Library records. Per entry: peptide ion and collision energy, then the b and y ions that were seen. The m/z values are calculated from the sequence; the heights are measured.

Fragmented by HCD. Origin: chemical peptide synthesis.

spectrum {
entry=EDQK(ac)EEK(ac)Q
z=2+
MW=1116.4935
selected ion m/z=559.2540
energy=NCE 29
M/Z	norm. int.	label
147.08	100	y1
317.18	43	y2
543.24	21	b4
446.22	16	y3
672.28	15	b5
801.33	14	b6
}

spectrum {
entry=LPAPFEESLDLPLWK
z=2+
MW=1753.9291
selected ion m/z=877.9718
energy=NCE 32
M/Z	norm. int.	label
543.33	100	y4
333.19	89	y2
211.14	73	b2
737.38	60	y12++
1099.53	47	b10
656.41	39	y5
1473.76	38	y12
282.18	37	b3
1212.61	26	b11
147.11	23	y1
1229.64	22	y10
971.56	19	y8
1544.80	16	y13
771.44	15	y6
821.43	15	y14++
1376.71	13	y11
655.34	11	b6
446.28	10	y3
884.52	9	y7
784.39	8	b7
871.42	8	b8
1422.75	8	b13
772.90	7	y13++
526.30	6	b5
1309.67	6	b12
379.23	5	b4
984.50	5	b9
1641.85	2	y14
688.86	1	y11++
}

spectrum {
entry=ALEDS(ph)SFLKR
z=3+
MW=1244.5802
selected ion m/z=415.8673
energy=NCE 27
M/Z	norm. int.	label
175.12	100	y1
185.13	91	b2
409.20	78	y6++
416.30	71	y3
303.21	44	y2
563.37	43	y4
587.78	37	y9++
650.40	28	y5
325.70	21	y5++
466.72	13	y7++
817.40	12	y6
531.24	11	y8++
}

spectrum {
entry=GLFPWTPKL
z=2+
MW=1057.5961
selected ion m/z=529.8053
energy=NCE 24
M/Z	norm. int.	label
741.43	100	y6
444.75	77	y7++
371.22	45	y6++
318.18	22	b3
888.50	19	y7
171.11	12	b2
357.25	11	y3
644.38	5	y5
458.30	4	y4
702.36	4	b6
}

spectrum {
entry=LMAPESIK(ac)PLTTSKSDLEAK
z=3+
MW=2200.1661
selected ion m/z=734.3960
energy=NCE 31
M/Z	norm. int.	label
1289.69	100	y12
245.13	66	b2
943.51	58	y17++
645.35	48	y12++
830.46	38	y15++
730.40	33	y13++
979.03	25	y18++
218.15	24	y2
894.98	21	y16++
1079.56	20	y10
147.11	16	y1
1459.80	15	y13
978.51	14	y9
877.46	13	y8
790.43	12	y7
316.17	11	b3
662.34	10	y6
1044.55	6	y19++
460.28	5	y4
347.19	4	y3
540.28	4	y10++
786.95	4	y14++
1192.64	4	y11
575.30	3	y5
}

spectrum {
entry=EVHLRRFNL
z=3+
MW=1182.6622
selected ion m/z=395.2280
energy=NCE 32
M/Z	norm. int.	label
478.28	100	y7++
409.75	65	y6++
353.21	63	y5++
469.77	61	b7++
132.10	46	y1
527.82	24	y8++
526.79	10	b8++
229.12	4	b2
366.18	4	b3
}

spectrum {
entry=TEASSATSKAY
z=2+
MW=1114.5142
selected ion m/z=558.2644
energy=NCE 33
M/Z	norm. int.	label
231.10	100	b2
885.43	50	y9
814.39	25	y8
182.08	19	y1
302.13	19	b3
569.29	18	y5
381.21	15	y3
468.25	15	y4
640.33	15	y6
727.36	14	y7
253.12	7	y2
389.17	4	b4
934.45	4	b10
1014.47	3	y10
}

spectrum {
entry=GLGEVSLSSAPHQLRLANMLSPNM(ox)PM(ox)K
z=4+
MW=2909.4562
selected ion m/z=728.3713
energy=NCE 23
M/Z	norm. int.	label
819.08	100	y22+++
914.12	100	y25+++
852.10	70	y23+++
171.11	35	b2
752.37	35	y20+++
357.18	30	b4
228.13	20	b3
456.25	20	b5
790.07	20	y21+++
1005.51	20	y17++
749.33	15	y6
836.36	15	y7
895.12	15	y24+++
375.17	10	y6++
723.36	10	y19+++
1128.06	10	y20++
391.20	5	y3
670.67	5	y17+++
888.45	5	y15++
}

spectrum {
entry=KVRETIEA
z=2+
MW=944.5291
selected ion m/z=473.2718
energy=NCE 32
M/Z	norm. int.	label
727.45	100	b6
428.75	72	b7++
614.36	57	b5
856.49	47	b7
364.23	43	b6++
817.44	38	y7
718.37	35	y6
307.68	23	b5++
219.10	15	y2
384.27	10	b3
513.31	8	b4
}

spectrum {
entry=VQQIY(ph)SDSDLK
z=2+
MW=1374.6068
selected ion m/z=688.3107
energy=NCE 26
M/Z	norm. int.	label
228.13	100	b2
907.34	80	y7
1020.43	65	y8
574.75	51	y9++
356.19	46	b3
1148.49	43	y9
638.78	32	y10++
664.31	27	y6
260.20	26	y2
462.26	15	y4
147.11	14	y1
469.28	13	b4
510.72	10	y8++
577.28	7	y5
712.31	5	b5
914.37	3	b7
1116.42	3	b9
1229.51	3	b10
375.22	2	y3
}